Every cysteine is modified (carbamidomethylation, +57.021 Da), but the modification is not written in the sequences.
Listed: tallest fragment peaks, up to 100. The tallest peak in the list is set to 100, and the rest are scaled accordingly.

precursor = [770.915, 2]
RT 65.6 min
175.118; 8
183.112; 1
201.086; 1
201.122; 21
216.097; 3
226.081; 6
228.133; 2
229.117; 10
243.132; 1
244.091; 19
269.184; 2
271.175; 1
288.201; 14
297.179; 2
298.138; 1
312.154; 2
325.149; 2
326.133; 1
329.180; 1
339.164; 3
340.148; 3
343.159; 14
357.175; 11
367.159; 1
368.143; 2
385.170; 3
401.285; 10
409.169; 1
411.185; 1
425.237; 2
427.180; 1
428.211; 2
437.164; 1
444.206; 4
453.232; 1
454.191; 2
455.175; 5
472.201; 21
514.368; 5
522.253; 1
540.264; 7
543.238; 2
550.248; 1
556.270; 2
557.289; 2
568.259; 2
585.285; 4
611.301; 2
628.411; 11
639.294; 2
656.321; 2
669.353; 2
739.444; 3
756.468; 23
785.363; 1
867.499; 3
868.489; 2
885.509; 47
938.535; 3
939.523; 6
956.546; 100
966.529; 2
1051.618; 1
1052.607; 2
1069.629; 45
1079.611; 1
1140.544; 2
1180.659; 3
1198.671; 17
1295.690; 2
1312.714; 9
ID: DLNELAEQNLILR
Reliability: 99%
Calculated mass: 1539.8257 Da
Intensity explained: 91%
Bonds covered: 11 of 12
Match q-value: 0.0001
Stretches of unproven order: D1-L2
Peak assignments:
175.118: y1+
201.086: int(AE)
201.122: a2+
216.097: int(NE-CO)
226.081: int(NE-H2O)
228.133: int(LN)
229.117: b2+
243.132: int(EL)
244.091: int(NE)
271.175: y2-NH3+
288.201: y2+
325.149: b3-H2O+
326.133: b3-NH3+
339.164: int(LNE-H2O)
343.159: b3+
357.175: int(LNE)
401.285: y3+
428.211: int(NELA)
444.206: a4+
454.191: b4-H2O+
455.175: b4-NH3+
472.201: b4+
514.368: y4+
557.289: a5+
568.259: b5-NH3+
585.285: b5+
628.411: y5+
639.294: b6-NH3+
656.321: b6+
739.444: y6-NH3+
756.468: y6+
785.363: b7+
867.499: y7-H2O+
868.489: y7-NH3+
885.509: y7+
938.535: y8-H2O+
939.523: y8-NH3+
956.546: y8+
1051.618: y9-H2O+
1052.607: y9-NH3+
1069.629: y9+
1140.544: b10+
1180.659: y10-H2O+
1198.671: y10+
1295.690: y11-NH3+
1312.714: y11+

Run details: The digest was prepared with trypsin. Instrument = Orbitrap Fusion Lumos; fragmentation = HCD.